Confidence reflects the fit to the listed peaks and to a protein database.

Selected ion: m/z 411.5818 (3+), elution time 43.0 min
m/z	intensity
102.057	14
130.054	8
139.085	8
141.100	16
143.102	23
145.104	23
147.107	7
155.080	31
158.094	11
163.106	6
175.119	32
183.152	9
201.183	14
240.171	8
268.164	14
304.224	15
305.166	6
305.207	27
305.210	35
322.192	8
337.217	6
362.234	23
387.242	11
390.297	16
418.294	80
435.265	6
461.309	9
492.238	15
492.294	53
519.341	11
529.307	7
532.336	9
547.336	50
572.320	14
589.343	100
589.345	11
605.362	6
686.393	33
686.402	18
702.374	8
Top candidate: [iTRAQ8plex]-IEPPGLFR, confident, 99%
Formula: C51[13C]7H93N14[15N]O14 | Error: +0.3 ppm | Explained intensity: 45% | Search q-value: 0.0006 | Neutral mass: 1231.724 Da
Matched peaks: y1-NH3 (158.094); y1 (175.119); int. PGL (268.164); y2-NH3 (305.166); cleaved tag (305.210); y2 (322.192); a1 (390.297); b1 (418.294); y3 (435.265); y4 (492.294); a2 (519.341); b2 (547.336); y5-NH3 (572.320); y5 (589.345); y6 (686.402)

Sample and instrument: The sample was obtained from Homo sapiens. The protease used was trypsin. Acquisition was done on TripleTOF 5600.